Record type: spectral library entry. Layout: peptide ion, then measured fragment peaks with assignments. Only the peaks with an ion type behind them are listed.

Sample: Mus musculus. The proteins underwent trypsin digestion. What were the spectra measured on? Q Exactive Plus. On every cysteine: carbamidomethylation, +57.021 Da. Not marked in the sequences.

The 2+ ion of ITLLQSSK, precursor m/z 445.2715
| 74.060 | 49 | immonium T,
| 84.045 | 37 | immonium Q-NH3,
| 84.081 | 105 | immonium K-NH3,
| 86.097 | 999 | immonium L/I,
| 101.071 | 44 | immonium Q,
| 129.102 | 118 | y1-H2O,
| 130.086 | 105 | y1-NH3,
| 147.112 | 136 | y1,
| 187.144 | 224 | a2,
| 197.128 | 132 | b2-H2O,
| 199.180 | 76 | int(LL-CO),
| 215.139 | 129 | b2,
| 227.175 | 29 | int(LL),
| 234.145 | 72 | y2,
| 242.150 | 23 | int(LQ),
| 310.212 | 27 | b3-H2O,
| 321.176 | 90 | y3,
| 432.206 | 48 | y4-NH3,
| 449.235 | 62 | y4,
| 562.317 | 119 | y5,
| 675.401 | 181 | y6,
| 776.448 | 132 | y7
Confidence in the match: near certain

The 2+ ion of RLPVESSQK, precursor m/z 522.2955
| 84.045 | 320 | immonium E-H2O,
| 84.081 | 848 | immonium K-NH3,
| 86.097 | 244 | immonium L/I,
| 101.071 | 383 | immonium Q,
| 102.055 | 150 | immonium E,
| 129.102 | 999 | y1-H2O,
| 130.086 | 476 | y1-NH3,
| 147.112 | 581 | y1,
| 257.160 | 110 | y2-H2O,
| 258.144 | 344 | y2-NH3,
| 270.192 | 96 | b2,
| 275.172 | 73 | y2,
| 376.209 | 44 | b7-H2O++,
| 438.319 | 81 | a4,
| 449.233 | 158 | y4,
| 466.312 | 219 | b4,
| 513.290 | 83 | parent-H2O++,
| 513.783 | 405 | parent-NH3++,
| 595.356 | 445 | b5,
| 664.378 | 95 | b6-H2O,
| 682.387 | 224 | b6,
| 741.423 | 181 | a7,
| 751.409 | 168 | b7-H2O,
| 769.418 | 345 | b7,
| 774.398 | 82 | y7,
| 869.478 | 208 | y8-H2O,
| 897.476 | 282 | b8
Confidence in the match: near certain

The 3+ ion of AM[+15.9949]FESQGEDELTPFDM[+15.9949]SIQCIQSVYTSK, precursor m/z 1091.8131
| 234.144 | 387 | y2,
| 245.076 | 67 | int(ED),
| 277.118 | 74 | int(FE),
| 295.110 | 47 | int(M[+15.9949]F),
| 335.191 | 540 | y3,
| 360.154 | 351 | int(PFD),
| 366.147 | 161 | b3,
| 402.179 | 73 | int(IQC),
| 424.151 | 60 | int(M[+15.9949]FE),
| 431.195 | 46 | b4-CH4SO,
| 480.242 | 142 | y4-H2O,
| 495.188 | 214 | b4,
| 498.255 | 999 | y4,
| 507.191 | 367 | int(PFDM[+15.9949]),
| 594.222 | 76 | int(PFDM[+15.9949]S),
| 597.323 | 172 | y5,
| 598.296 | 78 | y10-H2O++,
| 598.788 | 63 | y10-NH3++,
| 607.297 | 53 | y10++,
| 684.353 | 530 | y6,
| 707.307 | 54 | int(PFDM[+15.9949]SI),
| 710.285 | 55 | b6,
| 795.390 | 163 | y7-NH3,
| 812.414 | 421 | y7,
| 896.349 | 69 | b8,
| 925.504 | 322 | y8,
| 951.936 | 59 | y16-NH3++,
| 960.449 | 341 | y16++,
| 1085.523 | 472 | y9,
| 1140.410 | 214 | b10,
| 1195.586 | 52 | y10-H2O,
| 1196.557 | 341 | y10-NH3,
| 1213.583 | 734 | y10,
| 1253.496 | 160 | b11,
| 1290.548 | 80 | b12-CH4SO,
| 1326.669 | 71 | y11,
| 1336.539 | 150 | b12-H2O,
| 1354.538 | 290 | b12,
| 1413.707 | 242 | y12,
| 1919.866 | 169 | y16,
| 2043.843 | 45 | b18-NH3
Confidence in the match: near certain